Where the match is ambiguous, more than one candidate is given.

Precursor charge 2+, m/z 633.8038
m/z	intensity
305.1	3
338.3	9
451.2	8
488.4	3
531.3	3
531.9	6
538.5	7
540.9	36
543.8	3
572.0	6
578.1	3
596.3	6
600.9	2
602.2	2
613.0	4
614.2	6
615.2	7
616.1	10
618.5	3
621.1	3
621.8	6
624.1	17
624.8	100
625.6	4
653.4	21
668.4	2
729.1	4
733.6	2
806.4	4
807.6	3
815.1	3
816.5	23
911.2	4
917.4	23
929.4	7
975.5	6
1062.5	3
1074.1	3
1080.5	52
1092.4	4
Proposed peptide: SVYTYDSLYR, very high
Error: +0.2 ppm; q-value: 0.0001
Explained peaks: [(338.3, "y2"), (451.2, "b4 or y3"), (538.5, "y4"), (540.9, "y8^2+"), (596.3, "b5-18"), (614.2, "b5"), (624.8, "prec-18^2+"), (653.4, "y5"), (729.1, "b6"), (816.5, "y6 or b7"), (917.4, "y7"), (929.4, "b8"), (1062.5, "y8-18"), (1080.5, "y8"), (1092.4, "b9")]

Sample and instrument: Species in the dataset: Bathymodiolus thermophilus and Bathymodiolus azoricus. Experimental condition: material: gill tissue. Cleaved with trypsin. MS2 resolution: low (0.5 m/z tolerance).